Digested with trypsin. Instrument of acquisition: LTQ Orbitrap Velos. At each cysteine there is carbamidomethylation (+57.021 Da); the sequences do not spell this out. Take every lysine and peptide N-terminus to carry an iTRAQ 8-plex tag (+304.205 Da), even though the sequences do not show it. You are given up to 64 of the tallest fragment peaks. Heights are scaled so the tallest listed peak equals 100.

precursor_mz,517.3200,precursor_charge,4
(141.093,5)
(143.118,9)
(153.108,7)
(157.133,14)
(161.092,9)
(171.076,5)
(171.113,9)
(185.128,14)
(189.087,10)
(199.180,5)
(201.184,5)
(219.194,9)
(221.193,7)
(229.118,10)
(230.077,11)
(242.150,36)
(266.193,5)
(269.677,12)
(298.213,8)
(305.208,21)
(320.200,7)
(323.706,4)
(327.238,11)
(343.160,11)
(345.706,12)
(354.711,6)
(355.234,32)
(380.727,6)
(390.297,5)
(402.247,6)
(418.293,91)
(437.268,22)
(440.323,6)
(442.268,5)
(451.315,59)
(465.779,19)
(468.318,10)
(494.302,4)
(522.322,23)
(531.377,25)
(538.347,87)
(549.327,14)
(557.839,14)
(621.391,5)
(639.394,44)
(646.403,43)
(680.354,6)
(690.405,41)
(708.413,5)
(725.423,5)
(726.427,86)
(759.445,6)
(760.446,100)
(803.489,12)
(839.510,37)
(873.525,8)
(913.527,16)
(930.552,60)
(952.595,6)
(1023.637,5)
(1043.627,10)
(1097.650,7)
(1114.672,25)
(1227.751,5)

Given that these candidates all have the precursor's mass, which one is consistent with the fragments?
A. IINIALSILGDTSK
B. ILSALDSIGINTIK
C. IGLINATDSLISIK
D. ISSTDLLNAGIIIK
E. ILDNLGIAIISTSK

Answer: E
Matches (b and y ions) = 7 for A, 3 for B, 2 for C, 2 for D and 18 for E.

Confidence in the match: confident
Explained peaks: int. LG-CO = 143.118; int. IA-CO = 157.133; int. ST-CO = 161.092; int. ST-H2O = 171.076; int. LG = 171.113; int. IA = 185.128; int. ST = 189.087; int. LD = 229.118; int. DN = 230.077; int. GIA = 242.150; y2²⁺ = 269.677; int. IAI = 298.213; cleaved tag = 305.208; y3²⁺ = 320.200; int. LDN = 343.160; y4-H2O²⁺ = 354.711; int. LGIA = 355.234; a1 = 390.297; b1 = 418.293; y1 = 451.315; b2 = 531.377; y2 = 538.347; y3-H2O = 621.391; y3 = 639.394; b3 = 646.403; y4-H2O = 708.413; y4 = 726.427; y12-H2O²⁺ = 759.445; b4 = 760.446; y5 = 839.510; b5 = 873.525; b6-NH3 = 913.527; b6 = 930.552; y6 = 952.595; y7 = 1023.637; b7 = 1043.627; b8-NH3 = 1097.650; b8 = 1114.672; b9 = 1227.751